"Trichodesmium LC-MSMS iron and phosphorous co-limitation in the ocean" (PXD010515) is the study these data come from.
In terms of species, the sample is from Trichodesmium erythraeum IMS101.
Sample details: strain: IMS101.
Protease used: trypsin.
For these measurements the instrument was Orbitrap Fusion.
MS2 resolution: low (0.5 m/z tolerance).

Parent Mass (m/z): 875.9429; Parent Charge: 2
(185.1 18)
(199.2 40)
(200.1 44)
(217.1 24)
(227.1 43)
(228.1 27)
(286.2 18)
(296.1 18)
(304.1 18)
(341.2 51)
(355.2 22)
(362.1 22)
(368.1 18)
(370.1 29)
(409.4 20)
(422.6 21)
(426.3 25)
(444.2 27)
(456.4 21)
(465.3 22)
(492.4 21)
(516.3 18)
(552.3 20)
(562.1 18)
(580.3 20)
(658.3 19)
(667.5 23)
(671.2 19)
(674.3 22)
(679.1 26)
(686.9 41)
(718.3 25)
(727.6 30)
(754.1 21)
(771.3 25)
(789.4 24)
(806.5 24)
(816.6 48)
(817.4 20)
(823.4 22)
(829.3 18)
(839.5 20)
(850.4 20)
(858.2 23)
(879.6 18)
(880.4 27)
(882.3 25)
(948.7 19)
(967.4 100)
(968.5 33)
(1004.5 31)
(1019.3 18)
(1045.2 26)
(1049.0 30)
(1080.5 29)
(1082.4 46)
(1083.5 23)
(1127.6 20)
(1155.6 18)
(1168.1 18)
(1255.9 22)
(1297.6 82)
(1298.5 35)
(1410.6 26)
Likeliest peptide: LINLGSADSPTIC[+57.0215]YAR
Match confidence: confident
PTMs: carbamidomethylation on C13 | Chemical formula: C75H123N21O25S | Calculated monoisotopic mass: 1749.8720 Da | Error: -0.4 ppm | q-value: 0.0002 | Protein match: Resolvase-like (Tery_0465, Q119A2) | Location: 51-66 | Protein's organism: Trichodesmium erythraeum | Neutral mass: 1749.871 Da
Peak annotations:
ion	m/z
a(2)	199.2
b(2)	227.1
b(3)	341.2
a(4)	426.3
b(6)-H2O	580.3
y(7)	880.4
y(8)	967.4
y(9)	1082.4
y(9) M+1	1083.5
y(12)	1297.6
y(12) M+1	1298.5
y(13)	1410.6